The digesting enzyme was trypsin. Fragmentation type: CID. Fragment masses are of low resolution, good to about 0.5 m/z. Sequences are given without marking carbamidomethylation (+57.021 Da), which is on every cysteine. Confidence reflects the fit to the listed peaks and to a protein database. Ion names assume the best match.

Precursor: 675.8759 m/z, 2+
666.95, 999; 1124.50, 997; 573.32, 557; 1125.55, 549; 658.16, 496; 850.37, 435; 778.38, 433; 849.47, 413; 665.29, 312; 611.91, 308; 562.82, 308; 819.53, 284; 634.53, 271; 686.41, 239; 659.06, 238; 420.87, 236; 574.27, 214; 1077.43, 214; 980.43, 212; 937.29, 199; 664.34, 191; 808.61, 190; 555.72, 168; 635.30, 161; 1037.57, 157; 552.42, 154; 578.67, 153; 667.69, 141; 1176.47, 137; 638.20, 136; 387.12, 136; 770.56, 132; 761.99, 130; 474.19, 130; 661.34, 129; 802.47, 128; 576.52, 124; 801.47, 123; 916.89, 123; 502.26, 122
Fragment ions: y3 at 387.12; y5 at 573.32; y6 at 686.41; y7 at 849.47; y8 at 980.43; y9 at 1037.57; y10 at 1124.50; y10(2+) at 562.82; b5 at 502.26; b6 at 665.29; b7 at 778.38; b10 at 1077.43; b11 at 1176.47; a5 at 474.19; p-H2O(2+) at 666.95; y5 13C at 574.27; y10 13C at 1125.55
Proposed peptide: LISGMYLGEIVR (confidence 99%)
Mods: none | Molecular formula: C61H103N15O17S | Error: -0.3 ppm | Cleavages seen: 9 of 11 | Measured neutral mass: 1349.737 Da